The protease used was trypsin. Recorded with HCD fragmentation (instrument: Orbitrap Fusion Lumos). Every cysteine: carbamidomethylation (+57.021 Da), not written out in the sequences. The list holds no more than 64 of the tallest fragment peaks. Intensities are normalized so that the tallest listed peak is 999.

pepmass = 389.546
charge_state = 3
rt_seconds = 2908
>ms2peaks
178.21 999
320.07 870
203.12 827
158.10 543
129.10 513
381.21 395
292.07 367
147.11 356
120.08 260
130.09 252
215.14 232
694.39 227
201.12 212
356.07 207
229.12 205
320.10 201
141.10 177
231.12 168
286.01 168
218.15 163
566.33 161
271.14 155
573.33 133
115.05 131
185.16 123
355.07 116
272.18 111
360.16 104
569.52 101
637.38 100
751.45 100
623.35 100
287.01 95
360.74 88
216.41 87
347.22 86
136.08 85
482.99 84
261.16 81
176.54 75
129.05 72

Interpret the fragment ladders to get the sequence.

Converting the precursor at m/z 389.546 (3+) to neutral mass gives 1165.616 Da.

From the C-terminus, the y series, with water plus one proton (19.018) as its origin:
y1 147.11: +128.09 = K
y2 218.15: +71.04 = A
y3 381.21: +163.06 = Y
y(n) 623.35: +242.14 = a gap that could be E + L/I, or K + N
y(n) 694.39: +71.04 = A
Mass difference, last y ion to MH+: 472.23 = a stretch that the mass alone does not identify

b ladder, starting at 1.007 for a proton, read from the N-terminus:
b2 231.12: +230.11 = a gap that could be M + V
b3 360.16: +129.04 = E

From b 360.16, y 694.39 and the neutral mass: 113.08 = L/I

Partial sequence: <230.11>ELA<242.14>YAK. Read L as L or I.

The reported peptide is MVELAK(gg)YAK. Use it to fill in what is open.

- MV: calculated 230.109, observed 230.11
- K(gg): calculated 242.138, observed 242.14
Total: 1165.617 Da calculated, 1165.616 Da from the precursor.

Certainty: confident, 99%
Ion assignments: a2+ = 203.12, y1-H2O+ = 129.10, y3+ = 381.21, y1+ = 147.11, y1-NH3+ = 130.09, y5+ = 694.39, y2-NH3+ = 201.12, b2+ = 231.12, y2+ = 218.15, b3+ = 360.16, y4+ = 623.35, immonium Y = 136.08